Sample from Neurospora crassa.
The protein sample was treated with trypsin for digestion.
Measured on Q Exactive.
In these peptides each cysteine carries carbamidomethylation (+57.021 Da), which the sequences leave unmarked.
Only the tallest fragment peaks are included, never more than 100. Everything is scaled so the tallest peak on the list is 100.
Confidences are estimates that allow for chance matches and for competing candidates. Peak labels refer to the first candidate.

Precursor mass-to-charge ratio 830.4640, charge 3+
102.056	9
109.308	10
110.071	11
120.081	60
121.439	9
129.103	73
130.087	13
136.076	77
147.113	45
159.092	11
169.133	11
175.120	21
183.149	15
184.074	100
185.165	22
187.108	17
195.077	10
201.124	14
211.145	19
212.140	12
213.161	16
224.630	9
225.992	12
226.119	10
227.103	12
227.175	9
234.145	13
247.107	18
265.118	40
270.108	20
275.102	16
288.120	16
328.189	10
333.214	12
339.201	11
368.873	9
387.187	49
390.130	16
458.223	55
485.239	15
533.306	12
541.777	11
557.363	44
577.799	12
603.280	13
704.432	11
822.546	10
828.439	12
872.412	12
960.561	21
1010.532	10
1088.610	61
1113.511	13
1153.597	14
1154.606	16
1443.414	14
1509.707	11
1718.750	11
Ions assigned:
ion	m/z
a1	102.056
Imm-F	120.081
y1-H2O	129.103
y1-NH3	130.087
Imm-Y	136.076
y1	147.113
b2	227.103
y2	234.145
int. GPIA	339.201
int. PPGPIA	533.306
y5	557.363
b6-H2O	603.280
y6	704.432
b9	872.412
b12	1153.597
b12 isotope	1154.606
Match: EPEPPAPPGPIALALTYAFPLLSK [0.90]
PTMs: none | Chemical formula: C120H185N25O32 | Precursor mass error: +3.4 ppm | Matched intensity: 35% | Source protein: Peroxin 8 (pex8, Q7RY73)